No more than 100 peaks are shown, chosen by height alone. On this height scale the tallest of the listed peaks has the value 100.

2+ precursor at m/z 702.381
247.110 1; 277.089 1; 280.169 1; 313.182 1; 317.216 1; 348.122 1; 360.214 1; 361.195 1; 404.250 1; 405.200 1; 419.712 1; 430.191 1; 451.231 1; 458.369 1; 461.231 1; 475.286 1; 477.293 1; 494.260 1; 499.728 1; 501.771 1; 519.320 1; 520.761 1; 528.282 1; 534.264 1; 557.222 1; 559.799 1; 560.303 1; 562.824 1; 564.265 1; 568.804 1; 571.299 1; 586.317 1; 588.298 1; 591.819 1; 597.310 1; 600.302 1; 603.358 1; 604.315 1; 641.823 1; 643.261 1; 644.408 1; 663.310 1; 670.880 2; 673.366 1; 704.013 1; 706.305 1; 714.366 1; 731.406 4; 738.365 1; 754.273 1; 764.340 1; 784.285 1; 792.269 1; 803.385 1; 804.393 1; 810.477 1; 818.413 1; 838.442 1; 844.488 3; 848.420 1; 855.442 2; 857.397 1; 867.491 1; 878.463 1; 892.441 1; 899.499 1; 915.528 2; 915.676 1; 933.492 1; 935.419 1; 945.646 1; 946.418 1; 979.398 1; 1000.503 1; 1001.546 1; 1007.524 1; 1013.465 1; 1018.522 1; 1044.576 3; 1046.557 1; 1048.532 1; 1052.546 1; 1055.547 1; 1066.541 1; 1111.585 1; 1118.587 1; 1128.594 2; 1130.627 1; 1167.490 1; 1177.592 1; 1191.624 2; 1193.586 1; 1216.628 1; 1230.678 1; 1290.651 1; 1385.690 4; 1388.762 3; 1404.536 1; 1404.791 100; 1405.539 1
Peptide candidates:
#1 IVM[Oxidation]EAIQQASVAK	highly likely, 90%
PTMs: oxidation on M3
Calculated mass: 1402.7490 Da
Neutral mass: 1402.747 Da
Order taken from the database: V11-K13
Marked peaks:
317.216  y3
404.250  y4
475.286  y5
603.358  y6
731.406  y7
844.488  y8
915.528  y9
1044.576  y10
1191.624  y11
1290.651  y12
673.366  b6
1000.503  b9
586.317  y6-NH3
714.366  y7-NH3

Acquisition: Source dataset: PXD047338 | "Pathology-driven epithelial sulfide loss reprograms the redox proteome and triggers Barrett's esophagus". The sample under study is from Homo sapiens. Sample conditions: material: esophageal biopsy. The proteins had been digested by trypsin. Source instrument: timsTOF Pro 2.